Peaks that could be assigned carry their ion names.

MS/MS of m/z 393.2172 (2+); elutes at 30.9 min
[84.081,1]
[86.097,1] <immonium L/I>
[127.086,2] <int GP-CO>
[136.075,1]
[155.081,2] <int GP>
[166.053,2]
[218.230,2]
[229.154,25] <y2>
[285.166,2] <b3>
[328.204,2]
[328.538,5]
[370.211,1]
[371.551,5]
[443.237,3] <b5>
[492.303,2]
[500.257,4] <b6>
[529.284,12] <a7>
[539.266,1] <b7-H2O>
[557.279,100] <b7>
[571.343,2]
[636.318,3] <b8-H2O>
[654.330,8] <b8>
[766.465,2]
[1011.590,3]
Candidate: GARASGGPL (secure, 99%)
Mods: none
Molecular formula: C32H56N12O11
Monoisotopic mass: 784.4192 Da
Precursor mass error: +0.9 ppm
Cleavages seen: 5 of 8
Organism: Homo sapiens

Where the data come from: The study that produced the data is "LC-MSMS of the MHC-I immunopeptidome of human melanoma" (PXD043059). The sample was sourced from Homo sapiens. Sample conditions: extract: MHC class I immunoprecipitated peptides. The analysis was done without digesting the sample with a protease. Source instrument: orbitrap.